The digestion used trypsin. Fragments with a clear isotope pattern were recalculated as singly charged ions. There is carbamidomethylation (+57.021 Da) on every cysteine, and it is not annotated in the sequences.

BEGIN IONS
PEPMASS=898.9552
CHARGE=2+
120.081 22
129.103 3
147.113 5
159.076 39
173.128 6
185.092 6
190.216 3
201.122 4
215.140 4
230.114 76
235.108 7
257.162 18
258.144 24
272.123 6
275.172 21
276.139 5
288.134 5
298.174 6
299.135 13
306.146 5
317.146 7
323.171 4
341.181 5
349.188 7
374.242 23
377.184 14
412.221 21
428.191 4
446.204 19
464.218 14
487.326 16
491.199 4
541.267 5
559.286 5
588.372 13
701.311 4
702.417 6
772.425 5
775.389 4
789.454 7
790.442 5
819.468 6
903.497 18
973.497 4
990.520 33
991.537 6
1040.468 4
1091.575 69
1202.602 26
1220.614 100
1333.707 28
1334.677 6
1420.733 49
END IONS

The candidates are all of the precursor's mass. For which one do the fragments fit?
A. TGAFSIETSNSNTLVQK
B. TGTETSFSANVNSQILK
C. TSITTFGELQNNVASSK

A

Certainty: confident
Peak assignments: 120.081 (imm(F)); 129.103 (y1-H2O); 147.113 (y1); 159.076 (b2); 215.140 (internal TL); 230.114 (b3); 235.108 (internal FS); 257.162 (y2-H2O); 258.144 (y2-NH3); 275.172 (y2); 288.134 (internal AFS-H2O); 306.146 (internal AFS); 349.188 (a4); 374.242 (y3); 377.184 (b4); 446.204 (b5-H2O); 464.218 (b5); 487.326 (y4); 559.286 (b6-H2O); 588.372 (y5); 702.417 (y6); 772.425 (y7-NH3); 775.389 (y14-H2O(2+)); 789.454 (y7); 903.497 (y8); 973.497 (y9-NH3); 990.520 (y9); 1091.575 (y10); 1202.602 (y11-H2O); 1220.614 (y11); 1333.707 (y12); 1420.733 (y13)